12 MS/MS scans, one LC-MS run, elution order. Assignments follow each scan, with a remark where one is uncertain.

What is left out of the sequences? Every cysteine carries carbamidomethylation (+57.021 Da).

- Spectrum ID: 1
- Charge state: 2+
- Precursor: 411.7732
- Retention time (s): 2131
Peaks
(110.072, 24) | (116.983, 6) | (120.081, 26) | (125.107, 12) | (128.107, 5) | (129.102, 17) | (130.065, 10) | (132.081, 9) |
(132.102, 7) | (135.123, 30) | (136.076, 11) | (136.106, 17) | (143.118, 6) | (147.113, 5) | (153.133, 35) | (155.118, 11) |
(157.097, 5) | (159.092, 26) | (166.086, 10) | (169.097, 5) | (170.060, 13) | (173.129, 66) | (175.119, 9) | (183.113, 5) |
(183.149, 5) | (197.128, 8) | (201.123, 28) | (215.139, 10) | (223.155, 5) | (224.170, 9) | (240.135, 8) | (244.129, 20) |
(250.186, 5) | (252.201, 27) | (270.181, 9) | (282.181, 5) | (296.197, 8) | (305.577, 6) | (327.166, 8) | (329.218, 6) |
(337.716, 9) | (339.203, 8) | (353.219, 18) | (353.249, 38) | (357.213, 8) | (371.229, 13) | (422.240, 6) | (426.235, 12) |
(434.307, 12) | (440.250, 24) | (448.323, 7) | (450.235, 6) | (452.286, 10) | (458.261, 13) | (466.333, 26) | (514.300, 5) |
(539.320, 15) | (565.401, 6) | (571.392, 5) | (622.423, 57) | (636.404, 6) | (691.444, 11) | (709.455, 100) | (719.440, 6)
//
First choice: LSGVLTVK(+6.02)
Est. probability: 99%
Other possibilities: none found
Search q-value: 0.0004
Protein: Titin (Ttn, A2ASS6)
Measured neutral mass: 821.532 Da
Ions assigned: {"y7+": 709.455, "a2+": 173.129, "y6+": 622.423, "y3+": 353.249, "y1+": 153.133, "y1-H2O+": 135.123, "b2+": 201.123, "y2+": 252.201, "y4+": 466.333, "SGV internal": 244.129, "GV-CO internal": 129.102, "y1-NH3+": 136.106, "GVLT internal": 371.229, "y7-H2O+": 691.444, "LT internal": 215.139, "b5-H2O+": 452.286, "GVL internal": 270.181, "b3-H2O+": 240.135, "b4+": 357.213, "b4-H2O+": 339.203, "LT-H2O internal": 197.128, "y4-H2O+": 448.323, "y5+": 565.401, "a4+": 329.218, "GV internal": 157.097, "b2-H2O+": 183.113}

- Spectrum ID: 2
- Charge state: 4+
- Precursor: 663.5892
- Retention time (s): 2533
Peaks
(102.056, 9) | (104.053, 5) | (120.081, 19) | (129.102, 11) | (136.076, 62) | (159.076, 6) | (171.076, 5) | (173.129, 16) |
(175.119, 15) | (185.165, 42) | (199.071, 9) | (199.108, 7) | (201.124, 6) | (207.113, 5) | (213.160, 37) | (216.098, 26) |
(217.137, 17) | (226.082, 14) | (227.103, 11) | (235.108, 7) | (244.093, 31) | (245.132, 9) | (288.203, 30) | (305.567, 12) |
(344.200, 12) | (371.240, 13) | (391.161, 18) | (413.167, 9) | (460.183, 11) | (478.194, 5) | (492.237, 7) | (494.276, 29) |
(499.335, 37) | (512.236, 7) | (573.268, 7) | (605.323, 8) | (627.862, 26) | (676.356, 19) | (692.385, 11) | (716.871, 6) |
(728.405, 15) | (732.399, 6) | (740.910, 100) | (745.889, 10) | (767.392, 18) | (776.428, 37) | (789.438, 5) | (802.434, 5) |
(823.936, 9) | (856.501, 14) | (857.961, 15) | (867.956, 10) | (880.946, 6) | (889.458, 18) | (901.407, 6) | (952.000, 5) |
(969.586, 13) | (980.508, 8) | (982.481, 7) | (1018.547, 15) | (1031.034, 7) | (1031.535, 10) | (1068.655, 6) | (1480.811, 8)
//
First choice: NEFSITGSTYAPEGEVLKNDKPVR
Est. probability: 99%
Other possibilities: none found
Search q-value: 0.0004
Protein: Sarcoplasmic/endoplasmic reticulum calcium ATPase 1 (Atp2a1, Q8R429)
Measured neutral mass: 2650.328 Da
Ions assigned: {"y13++": 740.910, "Y immonium": 136.076, "VL-CO internal": 185.165, "y14++": 776.428, "VL internal": 213.160, "y4+": 499.335, "b2+": 244.093, "y13+++": 494.276, "y11++": 627.862, "a2+": 216.098, "F immonium": 120.081, "b3+": 391.161, "SI-CO internal": 173.129, "y1+": 175.119, "y6+": 728.405, "y15++": 857.961, "y7+": 856.501, "b2-H2O+": 226.082, "y3+": 371.240, "y8+": 969.586, "y12++": 692.385, "PE internal": 227.103, "b4-H2O+": 460.183, "y19++ isotope": 1031.535, "E immonium": 102.056, "PEGE internal": 413.167, "y13+": 1480.811, "y18++": 980.508, "FS internal": 235.108, "b5-H2O+": 573.268, "y19++": 1031.034, "PEGEV internal": 512.236, "PE-CO internal": 199.108, "SI internal": 201.124, "y9+": 1068.655, "TG internal": 159.076, "y13-NH3++": 732.399, "FS-CO internal": 207.113, "b4+": 478.194, "y17++": 952.000}

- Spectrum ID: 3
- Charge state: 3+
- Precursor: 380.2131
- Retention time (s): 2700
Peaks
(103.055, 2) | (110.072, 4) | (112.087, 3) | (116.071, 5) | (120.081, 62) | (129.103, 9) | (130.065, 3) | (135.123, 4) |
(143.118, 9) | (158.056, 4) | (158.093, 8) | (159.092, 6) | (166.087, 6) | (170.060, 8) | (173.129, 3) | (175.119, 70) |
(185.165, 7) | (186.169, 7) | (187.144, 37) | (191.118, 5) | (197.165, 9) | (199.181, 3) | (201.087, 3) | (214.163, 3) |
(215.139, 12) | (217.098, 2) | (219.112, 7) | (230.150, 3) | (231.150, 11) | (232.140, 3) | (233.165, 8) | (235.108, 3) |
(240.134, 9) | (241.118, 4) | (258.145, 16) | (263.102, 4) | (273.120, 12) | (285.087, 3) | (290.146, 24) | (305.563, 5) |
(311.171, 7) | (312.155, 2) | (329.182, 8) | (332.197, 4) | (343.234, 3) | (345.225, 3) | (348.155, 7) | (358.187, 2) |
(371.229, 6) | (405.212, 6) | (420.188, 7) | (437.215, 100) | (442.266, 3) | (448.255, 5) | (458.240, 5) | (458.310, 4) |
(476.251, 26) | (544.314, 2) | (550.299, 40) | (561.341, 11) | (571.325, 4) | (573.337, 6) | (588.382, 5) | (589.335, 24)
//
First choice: KEAFLLFDR
Est. probability: 99%
Other possibilities: none found
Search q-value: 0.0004
Measured neutral mass: 1137.617 Da
Ions assigned: {"y3+": 437.215, "y1+": 175.119, "F immonium": 120.081, "y4+": 550.299, "b4+": 476.251, "b5+": 589.335, "y2+": 290.146, "b2+": 258.145, "y2-NH3+": 273.120, "a5+": 561.341, "b2-H2O+": 240.134, "y1-NH3+": 158.093, "b3+": 329.182, "y3++": 219.112, "y3-NH3+": 420.188, "b3-H2O+": 311.171, "EAF internal": 348.155, "b4-H2O+": 458.240, "a4+": 448.255, "b5-H2O+": 571.325, "FD internal": 263.102, "b2-NH3+": 241.118, "y5++": 332.197, "R-NH3 immonium": 112.087, "FD-CO internal": 235.108, "EA internal": 201.087, "a2+": 230.150, "b3-NH3+": 312.155}

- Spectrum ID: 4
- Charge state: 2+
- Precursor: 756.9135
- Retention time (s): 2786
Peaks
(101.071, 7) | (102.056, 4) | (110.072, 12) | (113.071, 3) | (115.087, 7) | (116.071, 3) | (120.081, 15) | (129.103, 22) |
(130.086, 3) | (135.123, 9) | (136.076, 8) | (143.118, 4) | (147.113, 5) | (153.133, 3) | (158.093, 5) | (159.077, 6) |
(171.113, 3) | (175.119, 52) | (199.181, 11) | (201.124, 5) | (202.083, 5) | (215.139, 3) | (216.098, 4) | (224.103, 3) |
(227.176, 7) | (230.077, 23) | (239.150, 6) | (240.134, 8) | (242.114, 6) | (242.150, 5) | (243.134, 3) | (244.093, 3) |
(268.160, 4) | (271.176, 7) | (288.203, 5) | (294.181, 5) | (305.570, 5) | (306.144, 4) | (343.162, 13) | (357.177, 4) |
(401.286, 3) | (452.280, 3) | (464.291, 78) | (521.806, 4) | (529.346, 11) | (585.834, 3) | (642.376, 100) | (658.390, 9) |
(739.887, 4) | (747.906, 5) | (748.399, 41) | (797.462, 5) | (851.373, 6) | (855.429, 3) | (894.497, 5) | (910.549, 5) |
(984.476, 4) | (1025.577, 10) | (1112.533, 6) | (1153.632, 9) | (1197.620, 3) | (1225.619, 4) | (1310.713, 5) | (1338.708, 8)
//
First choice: NDLQDLREQILR
Est. probability: 99%
Other possibilities: none found
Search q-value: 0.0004
Measured neutral mass: 1511.812 Da
Ions assigned: {"y10++": 642.376, "y7++": 464.291, "y1+": 175.119, "precursor-NH3++": 748.399, "b2+": 230.077, "b3+": 343.162, "y4+": 529.346, "IL-CO internal": 199.181, "y8-NH3+": 1025.577, "y9-NH3+": 1153.632, "y5+": 658.390, "b11+": 1338.708, "y2-NH3+": 271.176, "Q immonium": 101.071, "IL internal": 227.176, "b9+": 1112.533, "LQ internal": 242.150, "y1-NH3+": 158.093, "y2+": 288.203, "y6-NH3+": 797.462, "precursor-H2O++": 747.906, "a11+": 1310.713, "y7-NH3+": 910.549, "a2+": 202.083, "y8++": 521.806, "b10+": 1225.619, "b8+": 984.476, "DLQ internal": 357.177, "E immonium": 102.056, "QD-CO internal": 216.098, "y9++": 585.834, "QD internal": 244.093, "y3+": 401.286, "b7+": 855.429, "a10+": 1197.620}

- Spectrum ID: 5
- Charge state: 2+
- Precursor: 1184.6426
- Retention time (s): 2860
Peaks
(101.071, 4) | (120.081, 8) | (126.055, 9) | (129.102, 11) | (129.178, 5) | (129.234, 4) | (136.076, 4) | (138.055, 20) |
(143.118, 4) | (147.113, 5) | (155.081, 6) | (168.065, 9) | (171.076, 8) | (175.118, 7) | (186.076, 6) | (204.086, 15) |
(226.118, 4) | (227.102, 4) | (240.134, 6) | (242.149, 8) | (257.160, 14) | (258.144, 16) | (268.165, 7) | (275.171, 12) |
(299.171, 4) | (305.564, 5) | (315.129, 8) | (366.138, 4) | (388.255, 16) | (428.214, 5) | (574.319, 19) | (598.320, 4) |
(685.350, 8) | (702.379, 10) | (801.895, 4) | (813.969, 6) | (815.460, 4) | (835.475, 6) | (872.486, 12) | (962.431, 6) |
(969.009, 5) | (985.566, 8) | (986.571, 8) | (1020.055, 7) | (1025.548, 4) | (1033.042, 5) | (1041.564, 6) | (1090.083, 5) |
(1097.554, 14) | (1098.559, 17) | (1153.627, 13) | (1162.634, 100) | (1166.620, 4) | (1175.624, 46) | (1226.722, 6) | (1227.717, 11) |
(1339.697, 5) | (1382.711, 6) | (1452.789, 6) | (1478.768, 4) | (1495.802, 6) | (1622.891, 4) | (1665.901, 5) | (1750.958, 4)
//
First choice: ATLPEADRERGAILGIQGEIQK with an M+3 precursor
Est. probability: 90%
Other possibilities: none found
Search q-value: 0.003
Protein: Alpha-actinin-3 (Actn3, O88990)
Measured neutral mass: 2367.271 Da (M+3 peak)
Ions assigned: {"y5+": 574.319, "y3+": 388.255, "y2-NH3+": 258.144, "y2-H2O+": 257.160, "y8+": 872.486, "y2+": 275.171, "y1-H2O+": 129.102, "y6+": 702.379, "GAI internal": 242.149, "QGE internal": 315.129, "y9+ isotope": 986.571, "y9+": 985.566, "y6-NH3+": 685.350, "b3-H2O+": 268.165, "b2-H2O+": 155.081, "y1+": 147.113, "IQGE internal": 428.214, "Q immonium": 101.071, "GIQ internal": 299.171, "y7+": 815.460}

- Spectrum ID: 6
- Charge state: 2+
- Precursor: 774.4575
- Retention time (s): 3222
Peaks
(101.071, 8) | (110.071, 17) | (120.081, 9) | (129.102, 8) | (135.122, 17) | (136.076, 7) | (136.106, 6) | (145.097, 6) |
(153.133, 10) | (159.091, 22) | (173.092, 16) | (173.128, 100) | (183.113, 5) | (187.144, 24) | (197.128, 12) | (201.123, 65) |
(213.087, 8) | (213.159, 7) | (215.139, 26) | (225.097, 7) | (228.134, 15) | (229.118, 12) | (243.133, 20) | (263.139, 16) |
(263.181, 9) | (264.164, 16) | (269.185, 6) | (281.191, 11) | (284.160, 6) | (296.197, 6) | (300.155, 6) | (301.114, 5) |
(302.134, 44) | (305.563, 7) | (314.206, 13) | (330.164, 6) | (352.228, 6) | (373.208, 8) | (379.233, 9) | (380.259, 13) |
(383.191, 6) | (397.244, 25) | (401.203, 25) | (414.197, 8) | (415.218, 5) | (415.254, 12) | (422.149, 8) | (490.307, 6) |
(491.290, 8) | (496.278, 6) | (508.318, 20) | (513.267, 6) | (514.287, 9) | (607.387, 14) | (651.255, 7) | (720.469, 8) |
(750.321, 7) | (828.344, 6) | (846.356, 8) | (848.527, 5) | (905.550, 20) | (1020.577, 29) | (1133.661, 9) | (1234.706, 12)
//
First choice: SIITLDGGALVQVQK(+6.02)
Est. probability: 99%
Other possibilities: none found
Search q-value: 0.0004
Protein: Fatty acid-binding protein, adipocyte (Fabp4, P04117)
Measured neutral mass: 1546.900 Da
Ions assigned: {"a2+": 173.128, "b2+": 201.123, "y10+": 1020.577, "IT internal": 215.139, "b4-H2O+": 397.244, "IT-CO internal": 187.144, "y4+": 508.318, "y9+": 905.550, "y1-H2O+": 135.122, "y2-NH3+": 264.164, "VQ internal": 228.134, "y5+": 607.387, "y3+": 380.259, "b3+": 314.206, "b4+": 415.254, "LD internal": 229.118, "IT-H2O internal": 197.128, "y12+": 1234.706, "y2+": 281.191, "y1+": 153.133, "y11+": 1133.661, "y2-H2O+": 263.181, "y4-NH3+": 491.290, "y6+": 720.469, "Q immonium": 101.071, "LV internal": 213.159, "b3-H2O+": 296.197, "y4-H2O+": 490.307, "TLD internal": 330.164, "y1-NH3+": 136.106, "b2-H2O+": 183.113, "DGGA internal": 301.114, "y8+": 848.527}

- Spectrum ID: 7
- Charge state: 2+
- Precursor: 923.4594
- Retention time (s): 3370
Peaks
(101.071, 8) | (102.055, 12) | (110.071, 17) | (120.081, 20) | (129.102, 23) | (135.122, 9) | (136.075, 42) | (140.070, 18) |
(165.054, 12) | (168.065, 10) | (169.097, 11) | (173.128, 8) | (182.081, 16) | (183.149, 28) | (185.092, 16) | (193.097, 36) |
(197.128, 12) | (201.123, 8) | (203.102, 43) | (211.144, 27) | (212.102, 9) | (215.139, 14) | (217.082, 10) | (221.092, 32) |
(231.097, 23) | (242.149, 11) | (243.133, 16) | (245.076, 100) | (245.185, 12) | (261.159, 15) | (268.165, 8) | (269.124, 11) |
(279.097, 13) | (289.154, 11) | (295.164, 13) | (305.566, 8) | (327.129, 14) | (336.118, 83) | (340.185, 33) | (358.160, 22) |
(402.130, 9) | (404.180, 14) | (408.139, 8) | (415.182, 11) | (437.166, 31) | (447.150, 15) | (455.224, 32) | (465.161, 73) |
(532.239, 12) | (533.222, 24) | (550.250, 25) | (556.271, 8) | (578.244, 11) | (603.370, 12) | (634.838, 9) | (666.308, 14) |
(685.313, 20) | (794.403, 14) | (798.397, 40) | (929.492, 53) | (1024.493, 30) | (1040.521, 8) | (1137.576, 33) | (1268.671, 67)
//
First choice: GYDEIPLEPNDKTEIL
Est. probability: 90%
Other possibilities: none found
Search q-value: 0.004
Protein: Titin (Ttn, A2ASS6)
Measured neutral mass: 1844.904 Da
Ions assigned: {"b3+": 336.118, "b4+": 465.161, "y11+": 1268.671, "y8+": 929.492, "Y immonium": 136.075, "a2+": 193.097, "EIP internal": 340.185, "PNDK internal": 455.224, "b2+": 221.092, "a4+": 437.166, "a5+": 550.250, "DEI internal": 358.160, "PNDKTE internal": 685.313, "b4-H2O+": 447.150, "PND internal": 327.129, "PLEPND internal": 666.308, "y5+": 603.370, "y2+": 245.185, "E immonium": 102.055, "b5+": 578.244, "y11++": 634.838, "y9-H2O+": 1040.521, "PNDKT internal": 556.271, "YDE internal": 408.139}

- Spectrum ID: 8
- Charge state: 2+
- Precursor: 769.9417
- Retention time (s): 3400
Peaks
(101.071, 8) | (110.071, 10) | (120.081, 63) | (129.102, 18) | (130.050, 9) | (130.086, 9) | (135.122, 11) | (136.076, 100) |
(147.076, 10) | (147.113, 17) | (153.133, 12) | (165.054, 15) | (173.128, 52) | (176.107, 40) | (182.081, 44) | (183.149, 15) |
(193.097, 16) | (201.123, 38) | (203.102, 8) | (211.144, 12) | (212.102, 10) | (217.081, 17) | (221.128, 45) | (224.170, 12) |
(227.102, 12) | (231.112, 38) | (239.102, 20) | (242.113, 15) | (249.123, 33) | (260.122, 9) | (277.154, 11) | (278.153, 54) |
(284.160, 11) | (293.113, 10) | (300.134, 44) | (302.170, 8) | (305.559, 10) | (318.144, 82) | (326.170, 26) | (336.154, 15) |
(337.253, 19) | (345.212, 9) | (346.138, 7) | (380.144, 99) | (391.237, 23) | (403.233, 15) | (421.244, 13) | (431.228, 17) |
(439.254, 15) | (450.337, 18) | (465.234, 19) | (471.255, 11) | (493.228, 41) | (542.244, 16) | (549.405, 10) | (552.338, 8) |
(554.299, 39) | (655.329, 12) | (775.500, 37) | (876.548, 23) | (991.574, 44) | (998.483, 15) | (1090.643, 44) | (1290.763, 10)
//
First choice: FTSIVDTPEVILAK(+6.02)
Est. probability: 99%
Other possibilities: none found
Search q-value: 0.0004
Protein: Nebulin (Neb, A0A571BF58)
Measured neutral mass: 1537.869 Da
Ions assigned: {"b3-H2O+": 318.144, "F immonium": 120.081, "a2+": 221.128, "y10+": 1090.643, "y9+": 991.574, "b2-H2O+": 231.112, "y7+": 775.500, "b2+": 249.123, "PEV internal": 326.170, "y8+": 876.548, "y3+": 337.253, "y4+": 450.337, "b4-H2O+": 431.228, "b3+": 336.154, "PEVI internal": 439.254, "y1+": 153.133, "y2+": 224.170, "TSI-H2O internal": 284.160, "y1-H2O+": 135.122, "y12+": 1290.763, "y5+": 549.405, "TSI internal": 302.170, "PEVIL internal": 552.338}

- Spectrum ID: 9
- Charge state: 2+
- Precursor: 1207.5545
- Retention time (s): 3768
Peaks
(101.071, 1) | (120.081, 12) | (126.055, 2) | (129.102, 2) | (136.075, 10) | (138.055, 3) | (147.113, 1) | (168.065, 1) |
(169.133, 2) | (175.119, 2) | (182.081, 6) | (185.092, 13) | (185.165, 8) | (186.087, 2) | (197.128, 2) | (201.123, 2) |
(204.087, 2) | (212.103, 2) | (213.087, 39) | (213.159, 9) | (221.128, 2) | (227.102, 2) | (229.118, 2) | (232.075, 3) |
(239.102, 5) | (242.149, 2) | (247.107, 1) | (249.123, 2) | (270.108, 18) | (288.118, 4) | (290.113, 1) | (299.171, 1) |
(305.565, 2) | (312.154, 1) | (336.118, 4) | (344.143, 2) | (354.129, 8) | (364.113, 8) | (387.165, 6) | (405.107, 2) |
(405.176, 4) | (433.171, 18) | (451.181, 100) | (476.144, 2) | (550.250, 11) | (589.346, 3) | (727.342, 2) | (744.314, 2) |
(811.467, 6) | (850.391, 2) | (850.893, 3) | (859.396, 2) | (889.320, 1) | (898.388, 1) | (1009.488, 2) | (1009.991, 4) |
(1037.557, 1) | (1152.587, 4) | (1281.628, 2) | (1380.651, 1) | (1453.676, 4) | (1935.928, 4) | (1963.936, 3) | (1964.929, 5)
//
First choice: LVIDDVRPEDEGDYTFVPDGY
Est. probability: 99%
Other possibilities: none found
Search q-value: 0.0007
Protein: Myosin-binding protein C, fast-type (Mybpc2, Q5XKE0)
Measured neutral mass: 2413.094 Da
Ions assigned: {"y4+": 451.181, "PD internal": 213.087, "y4-H2O+": 433.171, "PDG internal": 270.108, "PD-CO internal": 185.092, "F immonium": 120.081, "y5+": 550.250, "Y immonium": 136.075, "b2+": 213.159, "y3+": 354.129, "a2+": 185.165, "y1+": 182.081, "b7+": 811.467, "y2+": 239.102, "b17+ isotope": 1964.929, "b13+": 1453.676, "b10+": 1152.587, "y3-H2O+": 336.118, "a17+": 1935.928, "b17+": 1963.936, "b15-H2O++ isotope": 850.893, "TF internal": 249.123, "ID internal": 229.118, "IDD internal": 344.143, "b15-H2O++": 850.391, "VP-CO internal": 169.133, "b13++": 727.342, "b15++": 859.396, "VP internal": 197.128, "ID-CO internal": 201.123, "TF-CO internal": 221.128, "b11+": 1281.628, "PE internal": 227.102, "VPD internal": 312.154, "b9+": 1037.557}

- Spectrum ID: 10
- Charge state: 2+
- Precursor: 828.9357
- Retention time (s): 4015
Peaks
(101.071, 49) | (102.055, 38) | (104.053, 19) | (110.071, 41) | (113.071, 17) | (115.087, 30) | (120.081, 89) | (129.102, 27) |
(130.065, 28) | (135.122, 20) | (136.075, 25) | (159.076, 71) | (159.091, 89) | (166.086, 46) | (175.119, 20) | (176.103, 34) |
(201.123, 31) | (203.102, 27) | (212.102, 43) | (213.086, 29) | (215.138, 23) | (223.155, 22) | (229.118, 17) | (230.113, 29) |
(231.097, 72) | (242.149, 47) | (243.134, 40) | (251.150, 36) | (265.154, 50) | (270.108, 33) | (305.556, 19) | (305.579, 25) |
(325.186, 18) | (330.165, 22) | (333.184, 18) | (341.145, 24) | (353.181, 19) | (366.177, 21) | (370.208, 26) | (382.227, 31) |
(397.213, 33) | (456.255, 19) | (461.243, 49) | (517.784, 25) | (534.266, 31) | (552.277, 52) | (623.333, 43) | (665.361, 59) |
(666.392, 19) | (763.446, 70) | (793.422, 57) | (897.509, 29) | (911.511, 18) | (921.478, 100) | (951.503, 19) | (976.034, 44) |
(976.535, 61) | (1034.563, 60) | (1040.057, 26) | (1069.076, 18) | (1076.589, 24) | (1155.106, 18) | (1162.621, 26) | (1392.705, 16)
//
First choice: HLDSVLQQLQTEVF
Est. probability: 99%
Other possibilities: none found
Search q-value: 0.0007
Protein: Insulin-like growth factor-binding protein 6 (Igfbp6, P47880)
Measured neutral mass: 1655.857 Da
Ions assigned: {"b8+": 921.478, "F immonium": 120.081, "b9+": 1034.563, "b6+": 665.361, "b7+": 793.422, "b5+": 552.277, "y2+": 265.154, "Q immonium": 101.071, "b8++": 461.243, "y1+": 166.086, "b11-H2O++": 623.333, "H immonium": 110.071, "E immonium": 102.055, "b2+": 251.150, "b7++": 397.213, "b5-H2O+": 534.266, "b10+": 1162.621, "LQQ internal": 370.208, "b9++": 517.784, "TEV internal": 330.165, "a2+": 223.155, "b3+": 366.177, "b12+": 1392.705}

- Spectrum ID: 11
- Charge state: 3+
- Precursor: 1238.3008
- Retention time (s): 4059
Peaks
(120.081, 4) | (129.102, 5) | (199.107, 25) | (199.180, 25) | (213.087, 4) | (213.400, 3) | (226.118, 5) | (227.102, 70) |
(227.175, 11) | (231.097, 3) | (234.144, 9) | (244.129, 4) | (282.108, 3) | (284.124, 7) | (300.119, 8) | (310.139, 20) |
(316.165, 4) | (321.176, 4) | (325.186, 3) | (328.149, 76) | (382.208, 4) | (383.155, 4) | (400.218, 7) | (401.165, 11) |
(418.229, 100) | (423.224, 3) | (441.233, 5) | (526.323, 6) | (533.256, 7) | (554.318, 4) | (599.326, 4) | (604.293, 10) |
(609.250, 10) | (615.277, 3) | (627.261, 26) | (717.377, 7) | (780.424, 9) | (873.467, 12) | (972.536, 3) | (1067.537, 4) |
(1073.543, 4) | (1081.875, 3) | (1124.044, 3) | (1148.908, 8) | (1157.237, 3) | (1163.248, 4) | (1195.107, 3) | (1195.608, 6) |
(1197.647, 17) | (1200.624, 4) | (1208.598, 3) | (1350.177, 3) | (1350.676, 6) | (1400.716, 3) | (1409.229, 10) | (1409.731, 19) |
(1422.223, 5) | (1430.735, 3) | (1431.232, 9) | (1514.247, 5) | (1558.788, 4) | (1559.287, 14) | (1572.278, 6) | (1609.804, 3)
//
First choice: LLPETPSDPFAIWQITDRDYR(+0.98)PQVGVIADPSSK
Est. probability: 35%
Other possibilities: none found
Measured neutral mass: 3711.881 Da
Ions assigned: {"y4+": 418.229, "PET internal": 328.149, "PETPSD internal": 627.261, "a2+": 199.180, "PET-H2O internal": 310.139, "y12+": 1197.647, "y9+": 873.467, "TPSD internal": 401.165, "b2+": 227.175, "y6+": 604.293, "y25++ isotope": 1431.232, "y2+": 234.144, "PSD internal": 300.119, "y4-H2O+": 400.218, "y5+": 533.256, "y7+": 717.377, "ADP internal": 284.124, "a5+": 526.323, "LPET internal": 441.233, "y1-H2O+": 129.102, "y25-NH3++": 1422.223, "PFA internal": 316.165, "y3+": 321.176, "PQVG internal": 382.208, "b5+": 554.318, "y12++": 599.326, "F immonium": 120.081, "PQV internal": 325.186, "PSD-H2O internal": 282.108, "PSDPFA internal": 615.277, "y25++": 1430.735, "y10+": 972.536}

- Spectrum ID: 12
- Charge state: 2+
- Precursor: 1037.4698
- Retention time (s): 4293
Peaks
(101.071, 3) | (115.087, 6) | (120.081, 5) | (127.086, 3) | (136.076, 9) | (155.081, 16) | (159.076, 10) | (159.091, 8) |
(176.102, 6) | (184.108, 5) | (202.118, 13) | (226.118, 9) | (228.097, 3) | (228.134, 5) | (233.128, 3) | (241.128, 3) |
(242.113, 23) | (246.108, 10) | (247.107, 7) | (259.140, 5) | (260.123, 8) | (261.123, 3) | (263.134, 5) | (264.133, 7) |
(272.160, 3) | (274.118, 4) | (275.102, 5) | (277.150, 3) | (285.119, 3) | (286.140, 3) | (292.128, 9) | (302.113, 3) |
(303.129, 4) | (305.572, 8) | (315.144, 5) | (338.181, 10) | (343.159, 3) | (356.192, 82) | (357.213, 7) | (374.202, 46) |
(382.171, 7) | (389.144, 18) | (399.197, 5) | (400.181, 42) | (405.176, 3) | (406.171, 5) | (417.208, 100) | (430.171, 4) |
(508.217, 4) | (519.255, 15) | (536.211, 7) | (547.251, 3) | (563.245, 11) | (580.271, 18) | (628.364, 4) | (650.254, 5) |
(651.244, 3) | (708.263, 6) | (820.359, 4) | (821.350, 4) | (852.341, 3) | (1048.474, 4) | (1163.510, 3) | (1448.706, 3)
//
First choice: QYNFDGLNLDWQYPGSR(+0.98)
Est. probability: 40%
Other possibilities: none found
Measured neutral mass: 2072.925 Da
Ions assigned: {"y4+": 417.208, "y4-NH3+": 400.181, "PGS internal": 242.113, "y5+": 580.271, "b3-NH3+": 389.144, "PG internal": 155.081, "y5-NH3+": 563.245, "y2-NH3+": 246.108, "y1-NH3+": 159.076, "Y immonium": 136.076, "b2+": 292.128, "W immonium": 159.091, "a2+": 264.133, "b4-NH3+": 536.211, "b6-NH3+": 708.263, "y1+": 176.102, "y4-H2O+": 399.197, "WQ internal": 315.144, "b5-H2O+": 650.254, "y2+": 263.134, "LN internal": 228.134, "b2-NH3+": 275.102, "F immonium": 120.081, "b3+": 406.171, "y3-NH3+": 303.129, "b2-H2O+": 274.118, "b7-NH3+": 821.350, "b9-NH3+": 1048.474, "DWQ internal": 430.171, "b7-H2O+": 820.359, "NLD internal": 343.159, "b5-NH3+": 651.244, "DW internal": 302.113, "YP-CO internal": 233.128, "YP internal": 261.123, "YPGS internal": 405.176, "a1+": 101.071, "PG-CO internal": 127.086, "DGL internal": 286.140}

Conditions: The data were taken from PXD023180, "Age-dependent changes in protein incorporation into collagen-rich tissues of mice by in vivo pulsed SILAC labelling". The sample was taken from Mus musculus. Sample details: treatment: pulsed SILAC heavy lysine diet. Protease: trypsin. Fragmentation was carried out by HCD.